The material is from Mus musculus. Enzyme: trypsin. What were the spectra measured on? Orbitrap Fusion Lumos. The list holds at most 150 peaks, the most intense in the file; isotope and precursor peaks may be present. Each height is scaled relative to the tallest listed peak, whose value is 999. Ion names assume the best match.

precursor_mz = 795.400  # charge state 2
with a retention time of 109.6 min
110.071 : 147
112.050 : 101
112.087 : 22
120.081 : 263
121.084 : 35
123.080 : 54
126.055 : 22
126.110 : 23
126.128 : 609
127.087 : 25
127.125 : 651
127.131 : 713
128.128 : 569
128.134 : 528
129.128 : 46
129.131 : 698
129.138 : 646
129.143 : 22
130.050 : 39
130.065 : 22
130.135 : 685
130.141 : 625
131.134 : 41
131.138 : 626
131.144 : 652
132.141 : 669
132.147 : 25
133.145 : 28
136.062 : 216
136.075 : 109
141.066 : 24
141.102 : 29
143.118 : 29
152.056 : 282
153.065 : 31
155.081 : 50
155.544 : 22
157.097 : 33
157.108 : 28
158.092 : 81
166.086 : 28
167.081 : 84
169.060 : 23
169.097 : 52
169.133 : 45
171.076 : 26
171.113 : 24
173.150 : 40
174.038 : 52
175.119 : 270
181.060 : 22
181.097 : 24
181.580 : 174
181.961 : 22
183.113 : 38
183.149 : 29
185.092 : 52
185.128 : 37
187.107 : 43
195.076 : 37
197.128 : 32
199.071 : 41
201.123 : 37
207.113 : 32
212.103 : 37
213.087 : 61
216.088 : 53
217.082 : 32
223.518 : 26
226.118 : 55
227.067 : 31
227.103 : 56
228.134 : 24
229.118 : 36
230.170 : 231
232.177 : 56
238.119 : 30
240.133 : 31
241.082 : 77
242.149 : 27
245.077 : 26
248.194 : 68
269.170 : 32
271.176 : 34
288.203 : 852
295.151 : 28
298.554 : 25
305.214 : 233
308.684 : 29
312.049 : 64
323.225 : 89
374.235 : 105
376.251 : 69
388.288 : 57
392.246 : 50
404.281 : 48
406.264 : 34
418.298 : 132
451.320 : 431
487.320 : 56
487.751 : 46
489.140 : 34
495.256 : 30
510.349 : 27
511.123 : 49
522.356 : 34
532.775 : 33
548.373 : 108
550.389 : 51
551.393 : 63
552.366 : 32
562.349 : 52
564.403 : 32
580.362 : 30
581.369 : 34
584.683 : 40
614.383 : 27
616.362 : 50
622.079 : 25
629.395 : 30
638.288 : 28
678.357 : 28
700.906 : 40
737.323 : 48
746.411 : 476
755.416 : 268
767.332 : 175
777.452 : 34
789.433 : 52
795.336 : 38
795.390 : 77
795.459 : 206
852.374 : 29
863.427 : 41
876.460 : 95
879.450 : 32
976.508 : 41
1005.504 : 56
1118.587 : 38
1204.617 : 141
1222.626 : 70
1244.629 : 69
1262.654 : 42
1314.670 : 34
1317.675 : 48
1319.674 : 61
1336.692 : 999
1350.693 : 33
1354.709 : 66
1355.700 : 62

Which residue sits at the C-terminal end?
R, that is, arginine.

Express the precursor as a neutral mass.
Result 1588.785 Da; calc: (m/z − 1.00728) × 2.

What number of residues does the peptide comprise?
Length: 10 residues.

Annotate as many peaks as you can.
175.12 y1, 288.20 y2, 629.40 y5, 789.43 y6, 876.46 y7, 1005.50 y8, 1118.59 y9, 157.11 y1-H2O, 158.09 y1-NH3, 271.18 y2-NH3, 487.32 b2-H3PO4, 616.36 b3-H3PO4, 863.43 b5-H3PO4, 976.51 b6-H3PO4, 1204.62 b8-H3PO4, 746.41 precursor-H3PO4++, 112.09 imm. R-NH3, 305.21 cleaved tag, 126.13 reporter ion, 127.13 reporter ion, 127.13 reporter ion, 128.13 reporter ion, 128.13 reporter ion, 129.13 reporter ion, 129.13 reporter ion, 129.14 reporter ion, 129.14 reporter ion, 130.14 reporter ion, 130.14 reporter ion, 131.13 reporter ion, 131.14 reporter ion, 131.14 reporter ion, 132.14 reporter ion, 132.15 reporter ion, 133.15 reporter ion

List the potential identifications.
[TMTpro]-S[Phospho]LESC[Carbamidomethyl]LLDLR (99%)

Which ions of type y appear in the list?
y1, y2, y5, y6, y7, y8 and y9.

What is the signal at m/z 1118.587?
m/z 1118.587: y9, the last 9 residues (LESCLLDLR), charge 1+.